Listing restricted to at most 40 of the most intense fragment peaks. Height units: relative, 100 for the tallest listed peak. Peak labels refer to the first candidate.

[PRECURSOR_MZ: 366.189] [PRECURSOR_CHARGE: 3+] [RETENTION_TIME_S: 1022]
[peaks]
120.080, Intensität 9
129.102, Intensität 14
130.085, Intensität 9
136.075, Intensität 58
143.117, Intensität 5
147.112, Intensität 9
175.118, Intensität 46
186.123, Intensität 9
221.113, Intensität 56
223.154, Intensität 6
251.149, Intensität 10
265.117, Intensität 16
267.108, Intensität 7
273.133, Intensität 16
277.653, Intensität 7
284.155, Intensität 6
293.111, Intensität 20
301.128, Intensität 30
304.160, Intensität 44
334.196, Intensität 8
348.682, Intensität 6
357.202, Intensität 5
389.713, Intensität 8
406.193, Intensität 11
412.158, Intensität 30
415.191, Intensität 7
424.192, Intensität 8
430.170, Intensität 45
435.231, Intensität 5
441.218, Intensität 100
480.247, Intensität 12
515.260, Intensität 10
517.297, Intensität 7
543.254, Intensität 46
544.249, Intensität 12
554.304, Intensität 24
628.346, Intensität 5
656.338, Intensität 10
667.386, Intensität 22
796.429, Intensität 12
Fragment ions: y1 (175.12); y2 (304.16); y3 (441.22); y3 2+ (221.11); y4 (554.30); y4 2+ (277.65); y5 (667.39); y5 2+ (334.20); y6 (796.43); y7 2+ (480.25); b2 (301.13); b3 (430.17); b4 (543.25); b5 (656.34); y3-NH3 (424.19); y6-H2O 2+ (389.71); b3-H2O (412.16); a2 (273.13); a4 (515.26); a5 (628.35); internal LH-CO (223.15); internal LH (251.15); internal YE-CO (265.12); internal HE (267.11); internal YE (293.11); internal YEL (406.19); immonium Y (136.08)
Shortlist:
- HYELLHER	99%
Modified residues: none; Formula: C49H73N15O14; Calculated monoisotopic mass: 1095.5461 Da; Bond coverage: 7 of 7; Organism: Caenorhabditis elegans; Precursor neutral mass: 1095.545 Da

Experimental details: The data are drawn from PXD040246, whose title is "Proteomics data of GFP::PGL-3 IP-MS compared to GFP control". This one is from Caenorhabditis elegans. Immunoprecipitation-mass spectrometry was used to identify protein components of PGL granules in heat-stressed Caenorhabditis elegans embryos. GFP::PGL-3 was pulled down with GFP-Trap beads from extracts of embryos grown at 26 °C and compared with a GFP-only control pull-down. Experimental condition: material: embryos; treatment: heat stress (26 °C); extract: GFP-Trap immunoprecipitation. Peptides were produced with trypsin as the protease. The instrument in this experiment was Orbitrap Exploris 480; ions were fragmented by HCD.